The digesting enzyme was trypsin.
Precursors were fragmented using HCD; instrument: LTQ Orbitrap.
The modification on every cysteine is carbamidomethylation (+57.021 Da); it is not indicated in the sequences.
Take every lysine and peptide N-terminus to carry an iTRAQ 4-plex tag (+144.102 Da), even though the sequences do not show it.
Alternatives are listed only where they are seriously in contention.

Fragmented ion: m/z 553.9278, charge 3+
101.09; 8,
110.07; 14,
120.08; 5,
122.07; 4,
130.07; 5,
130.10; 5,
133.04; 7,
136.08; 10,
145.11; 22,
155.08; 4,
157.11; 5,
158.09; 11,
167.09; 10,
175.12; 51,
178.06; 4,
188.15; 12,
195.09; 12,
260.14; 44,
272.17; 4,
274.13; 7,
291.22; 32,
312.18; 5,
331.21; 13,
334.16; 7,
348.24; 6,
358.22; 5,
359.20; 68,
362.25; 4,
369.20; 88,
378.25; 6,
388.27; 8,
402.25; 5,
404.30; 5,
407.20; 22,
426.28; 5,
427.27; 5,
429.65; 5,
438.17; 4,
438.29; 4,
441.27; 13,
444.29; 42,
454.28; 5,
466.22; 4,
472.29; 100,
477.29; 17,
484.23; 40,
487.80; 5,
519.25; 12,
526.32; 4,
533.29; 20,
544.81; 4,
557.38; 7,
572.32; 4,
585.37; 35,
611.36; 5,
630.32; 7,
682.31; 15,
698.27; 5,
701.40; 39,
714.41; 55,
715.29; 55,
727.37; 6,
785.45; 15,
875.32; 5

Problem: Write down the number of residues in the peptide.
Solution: It contains 13 residues.

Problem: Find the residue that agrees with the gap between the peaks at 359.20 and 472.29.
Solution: A difference of 113.09 is observed; it matches leucine or isoleucine (L/I), residue mass 113.08.

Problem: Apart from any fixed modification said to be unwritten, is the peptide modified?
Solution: No.

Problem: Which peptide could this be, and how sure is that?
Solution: DVLLEACCADGHR (confidence 0.99)

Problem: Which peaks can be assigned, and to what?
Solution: Imm-H (110.07) | Imm-C(cam) (133.04) | cleaved tag (145.11) | y1-18 (157.11) | y1-17 (158.09) | internal GH-28 (167.09) | y1 (175.12) | internal GH (195.09) | b1 (260.14) | y2 (312.18) | a2 (331.21) | b2 (359.20) | y3 (369.20) | y7-17^2 (429.65) | y7^2 (438.17) | a3 (444.29) | b3-18 (454.28) | y4-18 (466.22) | b3 (472.29) | y4 (484.23) | a4 (557.38) | b4 (585.37) | y6-17 (698.27) | b5 (714.41) | y6 (715.29) | b6 (785.45) | y7 (875.32)

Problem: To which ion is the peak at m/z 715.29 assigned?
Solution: The signal at m/z 715.29 is annotated y6: the last 6 residues (CADGHR), charge 1+.

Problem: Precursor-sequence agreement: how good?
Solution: The mass error is -0.7 ppm, as the calculated m/z is 553.9282.

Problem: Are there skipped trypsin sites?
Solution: No missed cleavages.